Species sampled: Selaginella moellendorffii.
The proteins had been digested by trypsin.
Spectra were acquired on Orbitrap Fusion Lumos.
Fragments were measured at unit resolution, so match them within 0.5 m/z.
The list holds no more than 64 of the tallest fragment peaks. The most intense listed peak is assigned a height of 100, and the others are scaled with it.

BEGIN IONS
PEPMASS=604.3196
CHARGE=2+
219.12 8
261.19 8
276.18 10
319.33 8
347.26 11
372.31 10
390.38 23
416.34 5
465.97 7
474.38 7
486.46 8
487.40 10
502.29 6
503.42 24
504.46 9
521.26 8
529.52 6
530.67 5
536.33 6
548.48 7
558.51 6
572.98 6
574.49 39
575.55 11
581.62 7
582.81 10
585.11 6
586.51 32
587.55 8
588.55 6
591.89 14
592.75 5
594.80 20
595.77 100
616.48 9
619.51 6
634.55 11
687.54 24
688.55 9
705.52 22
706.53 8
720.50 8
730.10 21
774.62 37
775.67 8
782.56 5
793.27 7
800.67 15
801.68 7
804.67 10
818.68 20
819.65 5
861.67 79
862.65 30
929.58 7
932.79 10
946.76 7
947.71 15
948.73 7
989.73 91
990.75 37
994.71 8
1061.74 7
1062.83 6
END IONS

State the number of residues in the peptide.
12 residues.

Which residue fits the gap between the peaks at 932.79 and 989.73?
Observed difference: 56.94. Matching residue: glycine (G). Residue mass: 57.02.

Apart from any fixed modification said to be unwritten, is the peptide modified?
The answer is no.

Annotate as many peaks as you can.
261.19: y2; 276.18: b3; 319.33: a4; 347.26: b4; 372.31: y3-H2O; 390.38: y3; 416.34: b5-H2O; 503.42: y4; 504.46: y4 iso1; 574.49: y5; 575.55: y5 iso1; 595.77: precursor-H2O++; 616.48: b7-H2O; 634.55: b7; 687.54: y6 or b8-H2O; 705.52: b8; 706.53: b8 iso1; 774.62: y7; 775.67: y7 iso1; 800.67: b9-H2O; 801.68: b9-H2O iso1; 818.68: b9; 819.65: b9 iso1; 861.67: y8; 862.65: y8 iso1; 929.58: b10-H2O; 932.79: y9; 947.71: b10; 948.73: b10 iso1; 989.73: y10; 990.75: y10 iso1; 1061.74: b11; 1062.83: b11 iso1

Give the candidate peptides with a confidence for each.
FAGASSIAIENK
Probability: 99%
Other possibilities: none close

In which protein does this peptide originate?
Uncharacterized protein (SELMODRAFT_428388, D8T2M9), residues 131 to 142.

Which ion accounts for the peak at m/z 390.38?
That's y3 at m/z 390.38, in other words the last 3 residues (ENK), charge 1+.

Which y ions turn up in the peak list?
y2, y3, y4, y5, y7, y8, y9 and y10.

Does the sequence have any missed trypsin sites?
Zero missed sites.